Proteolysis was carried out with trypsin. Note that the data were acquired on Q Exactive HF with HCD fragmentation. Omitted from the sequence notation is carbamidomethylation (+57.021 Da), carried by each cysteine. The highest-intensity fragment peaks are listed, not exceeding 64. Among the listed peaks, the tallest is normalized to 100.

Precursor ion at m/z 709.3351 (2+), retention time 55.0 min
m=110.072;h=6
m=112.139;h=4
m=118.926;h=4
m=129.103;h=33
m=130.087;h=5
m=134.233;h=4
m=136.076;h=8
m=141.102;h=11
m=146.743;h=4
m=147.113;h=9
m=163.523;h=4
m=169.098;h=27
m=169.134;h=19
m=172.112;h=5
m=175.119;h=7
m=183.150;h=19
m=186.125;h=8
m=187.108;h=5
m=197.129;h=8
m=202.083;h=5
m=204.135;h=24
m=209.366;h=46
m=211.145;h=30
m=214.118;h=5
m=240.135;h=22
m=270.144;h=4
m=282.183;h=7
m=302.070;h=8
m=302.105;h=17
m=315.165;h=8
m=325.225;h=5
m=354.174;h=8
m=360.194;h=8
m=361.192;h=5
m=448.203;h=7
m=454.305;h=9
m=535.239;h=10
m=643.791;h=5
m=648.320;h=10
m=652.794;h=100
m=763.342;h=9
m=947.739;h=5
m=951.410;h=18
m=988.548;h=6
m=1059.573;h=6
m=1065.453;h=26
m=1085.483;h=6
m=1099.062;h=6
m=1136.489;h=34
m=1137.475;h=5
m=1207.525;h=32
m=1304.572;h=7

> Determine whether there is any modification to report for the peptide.
No.

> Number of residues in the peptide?
The peptide has 14 residues.

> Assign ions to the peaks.
147.113 y(1) +K | 204.135 y(2) +G | 448.203 y(4) +DE | 535.239 y(5) +S | 648.320 y(6) +L | 763.342 y(7) +D | 951.410 y(9) +GM | 1065.453 y(10) +N | 1136.489 y(11) +A | 1207.525 y(12) +A | 1304.572 y(13) +P | 652.794 y(13)(2+) | 211.145 b(2) +IP | 282.183 b(3) +A | 129.103 y(1)-18 | 130.087 y(1)-17 | 186.125 y(2)-18 | 187.108 y(2)-17 | 315.165 y(3)-18 | 643.791 y(13)-18(2+) | 183.150 a(2) | 141.102 int(PA-28) | 169.098 int(PA) | 240.135 int(PAA)

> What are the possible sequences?
  IPAANGMDLSDEGK | 99%